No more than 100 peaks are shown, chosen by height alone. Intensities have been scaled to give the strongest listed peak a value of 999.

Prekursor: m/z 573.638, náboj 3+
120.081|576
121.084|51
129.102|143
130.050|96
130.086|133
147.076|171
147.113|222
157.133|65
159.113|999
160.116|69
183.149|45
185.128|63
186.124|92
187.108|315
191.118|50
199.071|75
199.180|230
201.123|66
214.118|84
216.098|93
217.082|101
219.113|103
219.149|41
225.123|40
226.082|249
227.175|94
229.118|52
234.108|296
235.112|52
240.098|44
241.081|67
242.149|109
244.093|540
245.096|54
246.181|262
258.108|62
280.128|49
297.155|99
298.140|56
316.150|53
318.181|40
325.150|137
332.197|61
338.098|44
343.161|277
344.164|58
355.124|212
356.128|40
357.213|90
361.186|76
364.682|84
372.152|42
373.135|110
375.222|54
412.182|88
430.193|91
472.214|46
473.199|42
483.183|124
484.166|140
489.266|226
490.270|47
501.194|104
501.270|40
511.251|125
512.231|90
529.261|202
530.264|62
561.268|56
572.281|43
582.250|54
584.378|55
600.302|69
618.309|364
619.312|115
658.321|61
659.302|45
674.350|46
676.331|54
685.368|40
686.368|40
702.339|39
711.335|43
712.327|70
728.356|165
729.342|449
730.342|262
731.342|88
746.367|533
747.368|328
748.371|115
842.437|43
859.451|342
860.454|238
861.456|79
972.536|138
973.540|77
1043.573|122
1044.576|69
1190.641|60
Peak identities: 147.11: y1 +K, 246.18: y2 +V, 375.22: y3 +E, 489.27: y4 +N, 618.31: y5 +E, 746.37: y6 +Q, 859.45: y7 +I, 972.54: y8 +L, 1043.57: y9 +A, 1190.64: y10 +F, 187.11: b2 +SV, 316.15: b3 +E, 430.19: b4 +N, 529.26: b5 +V, 676.33: b6 +F, 129.10: y1-H2O, 130.09: y1-NH3, 357.21: y3-H2O, 600.30: y5-H2O, 728.36: y6-H2O, 364.68: y6-H2O++, 298.14: b3-H2O, 412.18: b4-H2O, 511.25: b5-H2O, 512.23: b5-NH3, 658.32: b6-H2O, 659.30: b6-NH3, 842.44: b8-H2O, 159.11: a2, 501.27: a5, 157.13: internal-AL-CO, 185.13: internal-AL, 186.12: internal-NV-CO, 191.12: internal-FA-CO, 199.18: internal-LI-CO, 201.12: internal-VE-CO, 214.12: internal-NV, 216.10: internal-EN-CO, 219.11: internal-FA, 226.08: internal-EN-H2O, 227.18: internal-LI, 229.12: internal-VE, 240.10: internal-QE-H2O, 242.15: internal-IQ, 244.09: internal-EN, 258.11: internal-QE, 318.18: internal-VFA, 325.15: internal-VEN-H2O, 332.20: internal-FAL, 343.16: internal-VEN, 355.12: internal-ENE-H2O, 361.19: internal-NVF, 372.15: internal-QEN, 373.14: internal-ENE, 501.19: internal-QENE, 120.08: imm(F), 121.08: imm(F) 13C, 160.12: a2 13C, 245.10: internal-EN 13C, 344.16: internal-VEN 13C, 356.13: internal-ENE-H2O 13C, 490.27: y4 13C, 530.26: b5 13C, 619.31: y5 13C, 747.37: y6 13C, 748.37: y6 13C2, 860.45: y7 13C, 861.46: y7 13C2, 973.54: y8 13C, 1044.58: y9 13C
Leading candidate: SVENVFALIQENEVK
Match probability: 99%
Calculated monoisotopic mass: 1717.8887 Da | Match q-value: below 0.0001 | Protein match: Glutamine synthetase (glnA, B6EGQ9) | Location: 2-16 | Order taken from the database: S1-V2

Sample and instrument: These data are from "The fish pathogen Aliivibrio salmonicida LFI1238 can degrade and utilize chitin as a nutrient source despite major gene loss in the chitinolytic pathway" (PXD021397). Sample species: Aliivibrio salmonicida LFI1238. Recorded for this sample: strain: LFI1238; medium: minimal medium with 1% beta-chitin as sole carbon source; time: mid-exponential phase. The enzyme used for digestion was trypsin. Fragmentation by HCD; spectra measured on Q Exactive.